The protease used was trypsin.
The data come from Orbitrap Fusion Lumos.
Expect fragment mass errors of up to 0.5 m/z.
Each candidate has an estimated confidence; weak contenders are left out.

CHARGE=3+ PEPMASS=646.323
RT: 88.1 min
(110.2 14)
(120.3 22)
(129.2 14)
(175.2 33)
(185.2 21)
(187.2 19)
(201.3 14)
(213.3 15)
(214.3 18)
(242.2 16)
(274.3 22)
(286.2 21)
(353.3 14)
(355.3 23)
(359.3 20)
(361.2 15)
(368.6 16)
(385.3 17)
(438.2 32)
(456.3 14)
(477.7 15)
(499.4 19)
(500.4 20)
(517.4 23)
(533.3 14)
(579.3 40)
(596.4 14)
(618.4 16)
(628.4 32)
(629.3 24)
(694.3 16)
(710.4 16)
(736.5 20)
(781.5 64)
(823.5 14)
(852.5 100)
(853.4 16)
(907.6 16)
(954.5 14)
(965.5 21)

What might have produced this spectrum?
  QIAGFPGAETIASDAFWR | 0.99

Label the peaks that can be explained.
{"y1": 175.2, "y2": 361.2, "y4": 579.3, "y5": 694.3, "y6": 781.5, "y7": 852.5, "y8": 965.5, "b2": 242.2, "b5": 517.4, "b4-NH3": 353.3, "b5-H2O": 499.4, "b5-NH3": 500.4, "b6-H2O": 596.4, "b10-H2O": 954.5, "immonium F": 120.3, "y7 13C": 853.4}

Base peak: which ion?
The signal at m/z 852.5 corresponds to y7, namely the last 7 residues (ASDAFWR), charge 1+.

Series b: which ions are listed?
b2 and b5.

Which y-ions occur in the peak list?
y1, y2, y4, y5, y6, y7 and y8.

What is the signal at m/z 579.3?
The annotation at m/z 579.3 is y4, which stands for the last 4 residues (AFWR), charge 1+.